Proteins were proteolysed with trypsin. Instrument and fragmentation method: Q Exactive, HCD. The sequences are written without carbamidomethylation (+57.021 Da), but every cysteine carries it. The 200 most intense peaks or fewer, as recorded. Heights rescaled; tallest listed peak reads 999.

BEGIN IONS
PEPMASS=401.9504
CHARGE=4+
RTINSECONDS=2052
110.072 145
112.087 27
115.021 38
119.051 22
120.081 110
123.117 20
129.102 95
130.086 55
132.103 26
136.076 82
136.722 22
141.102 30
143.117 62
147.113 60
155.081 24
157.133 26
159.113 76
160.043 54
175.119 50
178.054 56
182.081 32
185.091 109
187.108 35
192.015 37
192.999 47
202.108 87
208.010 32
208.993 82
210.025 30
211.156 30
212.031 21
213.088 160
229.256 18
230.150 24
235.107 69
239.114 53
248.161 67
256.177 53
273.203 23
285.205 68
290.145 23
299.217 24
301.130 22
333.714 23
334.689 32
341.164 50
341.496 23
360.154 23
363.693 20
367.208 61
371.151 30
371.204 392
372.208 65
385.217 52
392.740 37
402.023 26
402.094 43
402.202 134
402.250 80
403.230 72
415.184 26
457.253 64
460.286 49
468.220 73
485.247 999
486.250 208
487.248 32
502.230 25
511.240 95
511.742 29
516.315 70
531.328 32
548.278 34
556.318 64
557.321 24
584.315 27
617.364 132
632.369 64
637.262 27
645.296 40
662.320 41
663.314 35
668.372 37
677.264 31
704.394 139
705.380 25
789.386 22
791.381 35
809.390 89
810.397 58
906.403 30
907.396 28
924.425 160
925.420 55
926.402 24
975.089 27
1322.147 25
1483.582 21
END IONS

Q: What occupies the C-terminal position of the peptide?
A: That is lysine (K).

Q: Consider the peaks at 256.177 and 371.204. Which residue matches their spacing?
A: The distance between the peaks is 115.027, which fits the residue mass of aspartate (D), 115.027.

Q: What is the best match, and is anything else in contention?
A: RVDNVPDFNYHTK (confidence 99%)

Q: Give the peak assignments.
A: 110.072 immonium H, 112.087 immonium R-NH3, 120.081 b2-NH3²⁺, 129.102 y1-H2O, 130.086 y1-NH3, 136.076 immonium Y, 147.113 y1, 185.091 int(PD-CO), 213.088 int(PD), 230.150 y2-H2O, 239.114 int(HT), 248.161 y2, 256.177 b2, 301.130 int(YH), 341.164 y8³⁺, 341.496 y8³⁺ 13C, 360.154 int(PDF), 367.208 y3-H2O, 371.204 b3, 372.208 b3 13C, 385.217 y3, 457.253 a4, 468.220 b4-NH3, 485.247 b4, 486.250 b4 13C, 502.230 y8-H2O²⁺, 511.240 y8²⁺, 511.742 y8²⁺ 13C, 548.278 y4, 556.318 a5, 557.321 a5 13C, 584.315 b5, 637.262 int(PDFNY), 645.296 y5-NH3, 662.320 y5, 791.381 y6-H2O, 809.390 y6, 810.397 y6 13C, 906.403 y7-H2O, 907.396 y7-NH3, 924.425 y7

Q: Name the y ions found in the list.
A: y1, y2, y3, y4, y5, y6, y7 and y8.

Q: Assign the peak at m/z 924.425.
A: m/z 924.425 corresponds to y7, i.e. the last 7 residues (DFNYHTK), charge 1+.

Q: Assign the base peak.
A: That's b4 at m/z 485.247, in other words the first 4 residues (RVDN), charge 1+.